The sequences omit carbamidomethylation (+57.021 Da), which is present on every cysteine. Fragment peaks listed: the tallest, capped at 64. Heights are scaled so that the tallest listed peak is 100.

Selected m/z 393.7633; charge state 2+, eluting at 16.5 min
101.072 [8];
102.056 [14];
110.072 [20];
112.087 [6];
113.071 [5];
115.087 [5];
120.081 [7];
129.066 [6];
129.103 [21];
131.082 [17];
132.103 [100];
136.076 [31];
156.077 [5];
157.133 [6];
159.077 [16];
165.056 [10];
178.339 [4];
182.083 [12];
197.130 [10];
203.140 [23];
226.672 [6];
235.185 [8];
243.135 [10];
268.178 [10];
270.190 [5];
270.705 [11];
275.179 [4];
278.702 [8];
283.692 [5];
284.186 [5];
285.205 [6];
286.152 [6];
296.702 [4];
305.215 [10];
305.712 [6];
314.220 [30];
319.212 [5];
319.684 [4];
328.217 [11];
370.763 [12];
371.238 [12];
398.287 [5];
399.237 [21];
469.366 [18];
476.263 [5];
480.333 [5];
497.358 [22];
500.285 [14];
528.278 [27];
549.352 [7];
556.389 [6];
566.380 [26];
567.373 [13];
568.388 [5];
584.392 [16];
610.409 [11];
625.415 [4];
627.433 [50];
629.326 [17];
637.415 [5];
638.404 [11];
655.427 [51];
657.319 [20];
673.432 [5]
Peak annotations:
m/z 132.10: y1 +L
m/z 203.14: y2 +A
m/z 285.21: b2 +KR
m/z 398.29: b3 +L
m/z 497.36: b4 +V
m/z 584.39: b5 +S
m/z 655.43: b6 +A
m/z 328.22: b6++
m/z 268.18: b2-NH3
m/z 480.33: b4-NH3
m/z 566.38: b5-H2O
m/z 283.69: b5-H2O++
m/z 284.19: b5-NH3++
m/z 637.42: b6-H2O
m/z 638.40: b6-NH3
m/z 319.21: b6-H2O++
m/z 469.37: a4
m/z 627.43: a6
m/z 112.09: immonium R-NH3
Candidate sequences:
#1 KRLVSAL, almost certain
Mods: none; Formula: C35H67N11O9; Share of listed intensity explained: 44%; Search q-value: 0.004; Protein: A-kinase anchor protein 4 (AKAP4, Q5JQC9); Position in protein: 428-434; Taxon: Homo sapiens

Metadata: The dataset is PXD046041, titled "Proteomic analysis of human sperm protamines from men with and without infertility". The sample was obtained from Homo sapiens. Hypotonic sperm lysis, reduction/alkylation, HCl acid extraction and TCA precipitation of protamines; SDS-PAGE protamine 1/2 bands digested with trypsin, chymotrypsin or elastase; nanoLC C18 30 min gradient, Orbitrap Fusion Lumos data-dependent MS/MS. Experimental condition: material: sperm; extract: acid-extracted protamines, gel bands of protamine 1 and 2. Proteolysis was carried out with chymotrypsin. Measured on Orbitrap Fusion Lumos.